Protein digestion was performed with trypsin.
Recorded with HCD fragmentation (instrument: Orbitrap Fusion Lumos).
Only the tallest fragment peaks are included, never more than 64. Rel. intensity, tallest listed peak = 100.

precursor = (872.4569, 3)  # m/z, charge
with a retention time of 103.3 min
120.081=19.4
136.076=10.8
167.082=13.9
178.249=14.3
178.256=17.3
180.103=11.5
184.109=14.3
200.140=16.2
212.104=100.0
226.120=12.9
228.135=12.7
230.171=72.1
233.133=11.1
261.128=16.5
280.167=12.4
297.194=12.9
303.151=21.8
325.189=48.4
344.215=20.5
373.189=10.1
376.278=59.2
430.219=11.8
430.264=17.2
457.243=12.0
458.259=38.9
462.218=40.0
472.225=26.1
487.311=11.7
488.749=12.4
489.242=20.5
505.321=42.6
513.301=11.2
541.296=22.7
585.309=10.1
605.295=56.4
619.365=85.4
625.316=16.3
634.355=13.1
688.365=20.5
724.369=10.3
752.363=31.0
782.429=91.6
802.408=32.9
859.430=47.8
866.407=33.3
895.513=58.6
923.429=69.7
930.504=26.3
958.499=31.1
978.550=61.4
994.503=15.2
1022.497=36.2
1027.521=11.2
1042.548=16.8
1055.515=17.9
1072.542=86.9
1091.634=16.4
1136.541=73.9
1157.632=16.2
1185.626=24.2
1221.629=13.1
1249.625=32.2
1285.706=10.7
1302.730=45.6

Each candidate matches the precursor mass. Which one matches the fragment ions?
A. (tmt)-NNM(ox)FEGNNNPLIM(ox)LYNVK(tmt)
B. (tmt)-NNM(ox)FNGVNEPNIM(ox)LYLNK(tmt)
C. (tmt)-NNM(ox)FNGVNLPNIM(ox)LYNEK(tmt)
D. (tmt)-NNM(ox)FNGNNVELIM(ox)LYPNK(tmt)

C

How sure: 99%
Interpreted peaks: 376.28 y(1), 505.32 y(2), 619.37 y(3), 782.43 y(4), 895.51 y(5), 1042.55 y(6), 344.22 b(1), 458.26 b(2), 605.30 b(3), 752.36 b(4), 866.41 b(5), 923.43 b(6), 1022.50 b(7), 1136.54 b(8), 1249.63 b(9), 487.31 y(2)-H2O, 978.55 y(6)-CH4SO, 1091.63 y(7)-CH4SO, 1302.73 y(9)-CH4SO, 541.30 b(3)-CH4SO, 688.37 b(4)-CH4SO, 802.41 b(5)-CH4SO, 859.43 b(6)-CH4SO, 958.50 b(7)-CH4SO, 1072.54 b(8)-CH4SO, 1185.63 b(9)-CH4SO, 430.26 a(2), 724.37 a(4), 994.50 a(7), 1221.63 a(9), 184.11 internal PN-CO, 200.14 internal NL-CO, 212.10 internal PN, 228.14 internal NL, 233.13 internal IM(ox)-CO, 261.13 internal IM(ox), 325.19 internal NLP, 472.23 internal PNIM(ox), 585.31 internal PNIM(ox)L, 120.08 imm F, 136.08 imm Y, 230.17 intact tag